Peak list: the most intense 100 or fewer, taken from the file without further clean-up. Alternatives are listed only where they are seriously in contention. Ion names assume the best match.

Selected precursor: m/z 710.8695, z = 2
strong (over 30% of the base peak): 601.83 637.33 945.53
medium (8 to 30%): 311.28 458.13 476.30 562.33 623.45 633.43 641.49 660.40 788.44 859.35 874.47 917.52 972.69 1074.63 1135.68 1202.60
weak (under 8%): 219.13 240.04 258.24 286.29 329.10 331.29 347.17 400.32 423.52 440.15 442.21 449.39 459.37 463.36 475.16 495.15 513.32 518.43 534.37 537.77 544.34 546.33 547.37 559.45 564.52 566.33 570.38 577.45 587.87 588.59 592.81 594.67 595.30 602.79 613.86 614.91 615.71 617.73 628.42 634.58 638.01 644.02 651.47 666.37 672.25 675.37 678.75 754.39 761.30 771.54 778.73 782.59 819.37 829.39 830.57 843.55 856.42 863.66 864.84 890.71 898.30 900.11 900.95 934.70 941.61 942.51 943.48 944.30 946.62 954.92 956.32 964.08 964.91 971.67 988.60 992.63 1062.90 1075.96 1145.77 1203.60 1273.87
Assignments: 219.13 = y2 | 258.24 = a3 | 286.29 = b3 | 347.17 = y3 | 449.39 = b4 | 458.13 = y4-H2O | 476.30 = y4 | 534.37 = a5 | 544.34 = b5-H2O | 547.37 = y5 | 562.33 = b5 | 601.83 = b11^2+ | 633.43 = b6 | 634.58 = b6 isotope | 637.33 = b12^2+ | 660.40 = y6 | 788.44 = y7 | 859.35 = y8 | 874.47 = b8 | 917.52 = a9 | 945.53 = b9 | 946.62 = b9 isotope | 972.69 = y9 | 1074.63 = b10 | 1135.68 = y10 | 1202.60 = b11 | 1203.60 = b11 isotope | 1273.87 = b12
Best hit: DAVYLAKLAEQAE (secure, 99%)
PTMs: none; Chemical formula: C63H101N15O22; Theoretical neutral mass: 1419.7246 Da; Share of listed intensity explained: 67%; Bonds covered: 10 of 12; Source protein: Checkpoint signal transducer rad24 (rad24, P42656); Species: Schizosaccharomyces pombe; Neutral mass: 1419.724 Da; Residues the ladder does not order: D1-V3

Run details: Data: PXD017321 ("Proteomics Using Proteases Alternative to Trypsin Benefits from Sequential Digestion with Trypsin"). The sample derives from Schizosaccharomyces pombe OY26. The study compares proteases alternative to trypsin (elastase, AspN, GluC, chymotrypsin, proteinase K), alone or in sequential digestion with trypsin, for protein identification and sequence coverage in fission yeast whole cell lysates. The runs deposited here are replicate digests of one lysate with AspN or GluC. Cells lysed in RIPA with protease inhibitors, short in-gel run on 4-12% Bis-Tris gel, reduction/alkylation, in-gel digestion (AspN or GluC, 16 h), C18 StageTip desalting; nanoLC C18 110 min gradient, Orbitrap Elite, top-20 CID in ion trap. The sample: strain: oy26; material: whole cell lysate; extract: in-gel digest with GluC. The proteins had been digested by Glu-C. Mass spectrometer LTQ Orbitrap Elite, fragmentation CID. Fragments were measured at unit resolution, so match them within 0.5 m/z.